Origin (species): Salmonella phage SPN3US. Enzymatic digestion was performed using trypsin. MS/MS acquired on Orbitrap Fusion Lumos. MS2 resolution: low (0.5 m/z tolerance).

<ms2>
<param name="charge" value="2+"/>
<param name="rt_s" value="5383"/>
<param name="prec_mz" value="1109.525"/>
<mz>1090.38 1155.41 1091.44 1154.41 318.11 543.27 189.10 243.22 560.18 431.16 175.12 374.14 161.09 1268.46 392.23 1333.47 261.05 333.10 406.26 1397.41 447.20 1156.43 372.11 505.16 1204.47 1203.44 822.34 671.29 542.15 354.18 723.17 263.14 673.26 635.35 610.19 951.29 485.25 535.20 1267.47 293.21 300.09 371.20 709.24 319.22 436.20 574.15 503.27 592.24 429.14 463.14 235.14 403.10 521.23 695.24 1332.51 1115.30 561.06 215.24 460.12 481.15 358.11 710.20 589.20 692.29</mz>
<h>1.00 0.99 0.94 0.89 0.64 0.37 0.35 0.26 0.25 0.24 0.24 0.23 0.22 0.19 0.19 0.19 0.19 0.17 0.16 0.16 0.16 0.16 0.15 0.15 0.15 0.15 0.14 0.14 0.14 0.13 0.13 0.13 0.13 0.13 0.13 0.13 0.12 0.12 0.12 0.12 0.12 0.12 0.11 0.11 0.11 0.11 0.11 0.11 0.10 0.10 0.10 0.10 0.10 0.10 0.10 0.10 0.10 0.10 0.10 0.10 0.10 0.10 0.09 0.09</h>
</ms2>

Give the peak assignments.
175.12	y1
635.35	y5
1154.41	y10
189.10	b2
318.11	b3
431.16	b4
560.18	b5
723.17	b6
822.34	b7
300.09	b3-H2O
542.15	b5-H2O
161.09	a2
403.10	a4
695.24	a6
951.29	b8 or y16 2+
561.06	b5 isotope

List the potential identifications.
1. GMEIEYVELPTSSFAEM[Oxidation]IR 0.99